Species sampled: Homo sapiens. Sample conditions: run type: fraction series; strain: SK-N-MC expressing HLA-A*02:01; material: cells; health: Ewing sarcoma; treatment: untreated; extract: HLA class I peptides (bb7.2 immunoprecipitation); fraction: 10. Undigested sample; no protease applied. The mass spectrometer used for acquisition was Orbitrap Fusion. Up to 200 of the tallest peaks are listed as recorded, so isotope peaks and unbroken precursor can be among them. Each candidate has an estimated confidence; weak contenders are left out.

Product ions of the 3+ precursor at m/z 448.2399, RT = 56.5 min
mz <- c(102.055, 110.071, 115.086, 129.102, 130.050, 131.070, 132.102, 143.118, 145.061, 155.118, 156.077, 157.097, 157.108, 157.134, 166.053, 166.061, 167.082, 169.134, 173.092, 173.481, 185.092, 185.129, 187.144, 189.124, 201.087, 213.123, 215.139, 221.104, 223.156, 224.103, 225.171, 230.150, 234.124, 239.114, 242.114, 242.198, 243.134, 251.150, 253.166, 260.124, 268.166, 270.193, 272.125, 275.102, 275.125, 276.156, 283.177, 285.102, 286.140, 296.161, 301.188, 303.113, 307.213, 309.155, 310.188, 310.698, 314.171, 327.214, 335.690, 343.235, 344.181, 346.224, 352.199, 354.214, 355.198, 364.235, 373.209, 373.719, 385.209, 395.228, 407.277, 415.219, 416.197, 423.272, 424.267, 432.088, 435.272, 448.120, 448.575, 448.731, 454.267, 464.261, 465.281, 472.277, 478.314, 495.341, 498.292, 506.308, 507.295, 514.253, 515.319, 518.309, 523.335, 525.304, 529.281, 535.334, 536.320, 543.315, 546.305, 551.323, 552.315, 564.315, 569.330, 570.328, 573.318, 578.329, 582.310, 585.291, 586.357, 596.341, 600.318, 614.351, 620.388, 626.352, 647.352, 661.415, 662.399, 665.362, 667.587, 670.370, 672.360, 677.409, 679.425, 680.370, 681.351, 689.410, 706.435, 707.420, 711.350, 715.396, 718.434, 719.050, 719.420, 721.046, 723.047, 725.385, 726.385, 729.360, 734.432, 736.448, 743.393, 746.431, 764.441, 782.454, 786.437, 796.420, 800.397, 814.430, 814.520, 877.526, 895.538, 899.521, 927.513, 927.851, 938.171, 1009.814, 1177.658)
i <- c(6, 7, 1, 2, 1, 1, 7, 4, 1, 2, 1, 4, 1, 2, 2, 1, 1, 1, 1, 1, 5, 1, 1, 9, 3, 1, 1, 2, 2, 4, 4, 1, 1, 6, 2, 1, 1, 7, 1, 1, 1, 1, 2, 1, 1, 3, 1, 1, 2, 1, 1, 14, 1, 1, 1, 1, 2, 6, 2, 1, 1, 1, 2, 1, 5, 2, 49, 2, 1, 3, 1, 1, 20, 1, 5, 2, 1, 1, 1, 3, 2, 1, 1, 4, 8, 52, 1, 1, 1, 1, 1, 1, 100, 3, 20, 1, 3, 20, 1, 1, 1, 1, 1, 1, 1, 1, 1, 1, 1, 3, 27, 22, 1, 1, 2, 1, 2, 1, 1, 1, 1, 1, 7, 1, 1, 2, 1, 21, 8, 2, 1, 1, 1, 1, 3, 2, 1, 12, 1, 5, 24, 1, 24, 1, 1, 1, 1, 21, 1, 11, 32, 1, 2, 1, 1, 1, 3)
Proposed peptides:
  KTIEAAEALLHM(ox): 99%
Modified residues: oxidation on M12 | Molecular formula: C58H99N15O19S | Calculated mass: 1341.6962 Da | Mass error: +1.2 ppm | Bonds covered: 10 of 11 | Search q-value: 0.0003 | Protein: ETS-related transcription factor Elf-2 (ELF2, Q15723) | Observed mass: 1341.698 Da | Order taken from the database: K1-T2
Identified fragments: 166.053 [y1 +M(ox)] | 303.113 [y2 +H] | 416.197 [y3 +L] | 529.281 [y4 +L] | 600.318 [y5 +A] | 729.360 [y6 +E] | 800.397 [y7 +A] | 230.150 [b2 +KT] | 343.235 [b3 +I] | 472.277 [b4 +E] | 543.315 [b5 +A] | 614.351 [b6 +A] | 743.393 [b7 +E] | 814.430 [b8 +A] | 927.513 [b9 +L] | 464.261 [b9 2+] | 1177.658 [b11 +LH] | 239.114 [y2-CH4SO] | 285.102 [y2-H2O] | 352.199 [y3-CH4SO] | 465.281 [y4-CH4SO] | 536.320 [y5-CH4SO] | 665.362 [y6-CH4SO] | 711.350 [y6-H2O] | 213.123 [b2-NH3] | 454.267 [b4-H2O] | 525.304 [b5-H2O] | 596.341 [b6-H2O] | 725.385 [b7-H2O] | 796.420 [b8-H2O] | 515.319 [a5] | 586.357 [a6] | 715.396 [a7] | 786.437 [a8] | 899.521 [a9] | 272.125 [internal EAA] | 296.161 [internal IEA-H2O] | 314.171 [internal IEA] | 344.181 [internal TIE] | 364.235 [internal LLH] | 385.209 [internal IEAA] | 415.219 [internal TIEA] | 435.272 [internal ALLH] | 102.055 [immonium E] | 110.071 [immonium H] | 726.385 [b7-H2O isotope]
Further peaks fit a co-eluting peptide: RLGPVPSGL (2+), giving 132.102 [y1] | 189.124 [y2] | 270.193 [b2] | 276.156 [y3] | 327.214 [b3] | 373.209 [y4] | 424.267 [b4] | 523.335 [b5] | 569.330 [y6] | 620.388 [b6] | 626.352 [y7] | 707.420 [b7] | 764.441 [b8]